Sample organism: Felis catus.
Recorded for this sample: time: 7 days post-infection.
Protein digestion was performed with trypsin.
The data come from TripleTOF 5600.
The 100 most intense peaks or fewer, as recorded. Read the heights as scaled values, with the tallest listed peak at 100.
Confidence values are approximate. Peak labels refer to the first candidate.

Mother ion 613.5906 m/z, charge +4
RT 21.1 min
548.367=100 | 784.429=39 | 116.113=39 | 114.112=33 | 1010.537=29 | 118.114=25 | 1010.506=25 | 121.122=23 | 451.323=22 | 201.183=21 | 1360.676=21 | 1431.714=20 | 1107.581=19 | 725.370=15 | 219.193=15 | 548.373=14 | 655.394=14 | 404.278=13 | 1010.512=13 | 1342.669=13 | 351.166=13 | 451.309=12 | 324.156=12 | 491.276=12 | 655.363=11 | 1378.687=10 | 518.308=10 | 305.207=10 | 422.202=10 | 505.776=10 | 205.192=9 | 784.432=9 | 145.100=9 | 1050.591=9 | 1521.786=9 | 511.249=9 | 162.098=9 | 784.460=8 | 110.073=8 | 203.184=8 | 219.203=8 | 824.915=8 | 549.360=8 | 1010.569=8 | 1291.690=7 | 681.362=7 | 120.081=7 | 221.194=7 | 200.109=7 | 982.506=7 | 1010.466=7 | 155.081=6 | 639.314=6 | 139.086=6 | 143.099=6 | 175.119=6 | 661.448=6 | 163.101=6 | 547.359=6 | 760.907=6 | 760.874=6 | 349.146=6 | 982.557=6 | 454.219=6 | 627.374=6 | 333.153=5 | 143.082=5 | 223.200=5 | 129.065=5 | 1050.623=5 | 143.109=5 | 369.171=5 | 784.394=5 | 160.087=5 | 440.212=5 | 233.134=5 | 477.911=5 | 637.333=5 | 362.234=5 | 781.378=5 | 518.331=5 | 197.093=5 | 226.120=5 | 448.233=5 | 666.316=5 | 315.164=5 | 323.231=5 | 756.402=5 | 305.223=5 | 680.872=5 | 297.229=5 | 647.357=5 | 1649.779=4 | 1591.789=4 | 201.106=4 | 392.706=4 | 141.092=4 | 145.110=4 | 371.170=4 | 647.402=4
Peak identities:
m/z 451.323: y1
m/z 548.373: y2
m/z 661.448: y3
m/z 404.278: b1
m/z 518.331: b2
m/z 655.394: b3
m/z 784.429: b4
m/z 1010.512: b6
m/z 1107.581: b7
m/z 1378.687: b10
m/z 725.370: b11^2
m/z 760.874: b12^2
m/z 1591.789: b13
m/z 824.915: b14^2
m/z 637.333: b9-H2O^2
m/z 1360.676: b10-H2O
m/z 1431.714: b11-H2O
m/z 324.156: internal PEP
m/z 440.212: internal PPSSA
m/z 511.249: internal PPSSAA
m/z 110.073: imm(H)
m/z 114.112: reporter
m/z 116.113: reporter
m/z 118.114: reporter
m/z 121.122: reporter
Candidate peptides: {"[iTRAQ8plex]-VNHEPEPPSSAAAGAALPK[iTRAQ8plex]": "confident"}
Mods: an iTRAQ 8-plex tag on the N-terminus and an iTRAQ 8-plex tag on K19
Precursor mass error: -1.9 ppm
Bond coverage: 14 of 18
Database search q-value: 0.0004
Neutral mass: 2450.333 Da
Order not shown by the fragments: P5-E6, P8-S10